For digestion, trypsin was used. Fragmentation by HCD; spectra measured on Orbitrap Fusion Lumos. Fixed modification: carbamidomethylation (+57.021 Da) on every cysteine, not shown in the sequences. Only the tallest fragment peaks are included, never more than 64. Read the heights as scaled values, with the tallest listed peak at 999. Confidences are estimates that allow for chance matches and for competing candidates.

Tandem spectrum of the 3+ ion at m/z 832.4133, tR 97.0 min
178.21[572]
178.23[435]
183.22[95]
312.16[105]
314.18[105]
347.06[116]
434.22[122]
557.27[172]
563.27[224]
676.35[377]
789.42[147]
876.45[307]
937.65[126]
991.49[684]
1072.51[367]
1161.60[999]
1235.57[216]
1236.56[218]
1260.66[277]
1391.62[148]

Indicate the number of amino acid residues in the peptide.
Number of residues: 21.

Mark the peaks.
y4	563.27
y5	676.35
y8	991.49
y10	1161.60
y11	1260.66
b4	557.27
b9	1072.51
b10	1235.57
int(PVD)	312.16

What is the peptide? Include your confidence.
  NEK(+114.04)APVDFGYVGIDSILEQMR - 99%

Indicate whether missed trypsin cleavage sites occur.
None were missed.

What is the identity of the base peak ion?
m/z 1161.60: y10, the last 10 residues (GIDSILEQMR), charge 1+.